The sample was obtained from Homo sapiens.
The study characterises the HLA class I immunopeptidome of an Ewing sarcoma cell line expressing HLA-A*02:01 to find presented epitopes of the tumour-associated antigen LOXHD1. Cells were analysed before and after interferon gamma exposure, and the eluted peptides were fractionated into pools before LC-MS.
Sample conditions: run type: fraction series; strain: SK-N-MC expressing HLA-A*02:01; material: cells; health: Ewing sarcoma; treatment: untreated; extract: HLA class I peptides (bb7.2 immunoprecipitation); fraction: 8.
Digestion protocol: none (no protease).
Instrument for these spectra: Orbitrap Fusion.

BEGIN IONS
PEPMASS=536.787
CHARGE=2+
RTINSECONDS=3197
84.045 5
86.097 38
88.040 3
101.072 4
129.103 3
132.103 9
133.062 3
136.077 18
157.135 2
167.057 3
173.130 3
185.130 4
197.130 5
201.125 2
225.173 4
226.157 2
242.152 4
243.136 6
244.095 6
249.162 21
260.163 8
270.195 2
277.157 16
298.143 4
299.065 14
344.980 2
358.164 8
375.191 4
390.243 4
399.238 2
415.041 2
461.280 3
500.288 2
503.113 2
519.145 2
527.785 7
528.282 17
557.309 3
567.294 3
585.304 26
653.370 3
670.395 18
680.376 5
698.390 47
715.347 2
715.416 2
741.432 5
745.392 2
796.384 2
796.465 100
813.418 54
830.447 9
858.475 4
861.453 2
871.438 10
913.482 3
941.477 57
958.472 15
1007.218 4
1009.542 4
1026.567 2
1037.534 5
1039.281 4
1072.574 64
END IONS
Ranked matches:
  RIEEGLDQI (confidence 99%)
Calculated monoisotopic mass: 1071.5560 Da
Intensity explained: 58%
Cleavages seen: 7 of 8
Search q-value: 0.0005
Source protein: Synaptosomal-associated protein 23 (SNAP23, O00161)
Protein positions: 54-62
Organism: Homo sapiens
Assigned peaks:
- y1 +I, 132.103
- y2 +Q, 260.163
- y3 +D, 375.191
- b2 +RI, 270.195
- b3 +E, 399.238
- b4 +E, 528.282
- b5 +G, 585.304
- b6 +L, 698.390
- b7 +D, 813.418
- b8 +Q, 941.477
- y2-H2O, 242.152
- y2-NH3, 243.136
- y3-NH3, 358.164
- b5-H2O, 567.294
- b6-H2O, 680.376
- b7-NH3, 796.384
- a4, 500.288
- a5, 557.309
- a6, 670.395
- a8, 913.482
- prec-H2O++, 527.785
- prec, 1072.574
- internal-DQ, 244.095
- immonium E-H2O, 84.045
- immonium L/I, 86.097
- immonium D, 88.040
- immonium Q, 101.072